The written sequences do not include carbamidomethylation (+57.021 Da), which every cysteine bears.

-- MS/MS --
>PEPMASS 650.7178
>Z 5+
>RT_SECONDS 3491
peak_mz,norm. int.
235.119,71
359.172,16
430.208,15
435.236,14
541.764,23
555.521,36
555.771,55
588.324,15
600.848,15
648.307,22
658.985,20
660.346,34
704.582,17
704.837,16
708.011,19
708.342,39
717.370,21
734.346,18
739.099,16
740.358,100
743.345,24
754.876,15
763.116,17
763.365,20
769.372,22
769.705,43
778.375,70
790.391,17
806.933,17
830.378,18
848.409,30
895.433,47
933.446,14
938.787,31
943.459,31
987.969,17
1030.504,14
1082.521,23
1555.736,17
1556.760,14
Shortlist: {"LSPHPAGPGESPFNAPHPYVNPHMEHYLR with an M+1 precursor": "90%"}
Molecular formula: C148H210N42O40S
Monoisotopic mass: 3247.5410 Da
Cleavages seen: 15 of 28
Source protein: Zinc finger protein GLI2 (GLI2, P10070)
Position in protein: 103-131
Species: Homo sapiens
Observed mass: 3248.553 Da (M+1 peak)
Order not fixed by the main ion series: L1-H4, P5-G7, P8-E10, N14-A15, P18-Y19, V20-N21, P22-H23, Y27-R29
Fragment ions:
PH internal: 235.12
PFN internal: 359.17
PFNA internal: 430.21
b4+: 435.24
y8++: 541.76
y4+: 588.32
y10++: 648.31
y16+++: 658.99
b7+: 660.35
y17+++: 708.01
PHPYVN internal: 708.34
y5+: 717.37
y18+++: 740.36
y19+++: 769.37
y19+++ isotope: 769.71
y12++: 778.38
y6+: 848.41
y14++: 895.43
b26+++: 933.45
y25+++: 938.79
b10+: 943.46
y16++: 987.97
b11+: 1030.50
y8+: 1082.52
y12+: 1555.74
b16+: 1556.76

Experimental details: Biological source: Homo sapiens. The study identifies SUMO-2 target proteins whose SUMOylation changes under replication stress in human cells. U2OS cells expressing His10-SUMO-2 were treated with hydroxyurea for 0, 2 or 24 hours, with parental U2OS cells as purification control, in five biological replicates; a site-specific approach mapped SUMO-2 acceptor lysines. Protein cleavage by trypsin. Fragmentation: HCD.